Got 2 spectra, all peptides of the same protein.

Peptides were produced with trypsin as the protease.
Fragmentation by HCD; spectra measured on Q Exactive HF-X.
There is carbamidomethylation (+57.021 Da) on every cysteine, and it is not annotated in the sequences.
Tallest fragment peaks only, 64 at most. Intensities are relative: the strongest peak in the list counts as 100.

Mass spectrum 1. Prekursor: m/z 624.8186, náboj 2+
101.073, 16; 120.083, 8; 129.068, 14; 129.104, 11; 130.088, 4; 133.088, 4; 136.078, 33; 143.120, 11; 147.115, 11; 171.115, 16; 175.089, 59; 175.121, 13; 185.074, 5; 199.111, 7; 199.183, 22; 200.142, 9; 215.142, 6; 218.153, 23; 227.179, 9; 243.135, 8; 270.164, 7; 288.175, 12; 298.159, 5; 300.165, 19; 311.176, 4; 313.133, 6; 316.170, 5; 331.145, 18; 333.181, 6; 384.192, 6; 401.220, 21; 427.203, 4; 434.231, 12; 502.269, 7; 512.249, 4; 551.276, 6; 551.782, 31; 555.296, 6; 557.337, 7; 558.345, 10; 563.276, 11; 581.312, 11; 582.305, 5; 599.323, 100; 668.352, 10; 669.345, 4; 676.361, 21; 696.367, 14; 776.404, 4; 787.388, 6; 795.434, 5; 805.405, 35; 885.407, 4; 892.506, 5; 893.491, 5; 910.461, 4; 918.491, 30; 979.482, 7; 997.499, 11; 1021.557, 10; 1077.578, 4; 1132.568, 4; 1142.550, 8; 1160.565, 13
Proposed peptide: GAW[Oxidation]LELETDAK
Reliability: 90%
Assigned peaks: a2 at 101.073 | b2 at 129.068 | y1-18 at 129.104 | y1-17 at 130.088 | y1 at 147.115 | y2-18 at 200.142 | y2 at 218.153 | b3-18 at 313.133 | b3 at 331.145 | y3 at 333.181 | y4 at 434.231 | y9-18^2 at 551.782 | y5 at 563.276 | b6-18 at 668.352 | y6 at 676.361 | y7-18 at 787.388 | y7 at 805.405 | y8 at 918.491

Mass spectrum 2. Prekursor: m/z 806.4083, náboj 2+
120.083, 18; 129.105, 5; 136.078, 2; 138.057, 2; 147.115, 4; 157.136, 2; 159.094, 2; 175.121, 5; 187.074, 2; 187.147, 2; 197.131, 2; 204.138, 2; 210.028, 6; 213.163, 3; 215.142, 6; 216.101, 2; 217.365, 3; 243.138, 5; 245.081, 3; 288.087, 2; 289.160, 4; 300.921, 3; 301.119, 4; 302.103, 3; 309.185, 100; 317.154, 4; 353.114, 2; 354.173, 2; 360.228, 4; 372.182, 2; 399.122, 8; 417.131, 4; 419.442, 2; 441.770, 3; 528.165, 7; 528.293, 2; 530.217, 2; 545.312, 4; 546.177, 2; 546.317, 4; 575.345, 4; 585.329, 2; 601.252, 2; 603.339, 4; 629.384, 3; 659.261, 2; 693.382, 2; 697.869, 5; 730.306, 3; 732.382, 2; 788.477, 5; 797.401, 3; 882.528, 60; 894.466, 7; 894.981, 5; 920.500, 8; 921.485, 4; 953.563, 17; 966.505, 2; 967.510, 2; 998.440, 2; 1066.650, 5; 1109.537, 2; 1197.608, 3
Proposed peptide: EN[Deamidated]GDELAPGVNQLVR
Reliability: 90%
Assigned peaks: y1 at 175.121 | b2 at 245.081 | int. N[Deamidated]GD at 288.087 | b3 at 302.103 | b4-18 at 399.122 | b4 at 417.131 | y8^2 at 441.770 | b5-18 at 528.165 | b5 at 546.177 | y5 at 629.384 | b6 at 659.261 | b7 at 730.306 | parent-18^2 at 797.401 | y8 at 882.528 | y9 at 953.563 | y10 at 1066.650

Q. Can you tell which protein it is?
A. DNA-directed RNA polymerase subunit beta (rpoB, A0A1D2JV75, Brochothrix thermosphacta).

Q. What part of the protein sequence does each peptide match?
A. GAWLELETDAK (167-177), ENGDELAPGVNQLVR (894-908).

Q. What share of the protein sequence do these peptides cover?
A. Sequence coverage is 2% (26 of 1186 residues).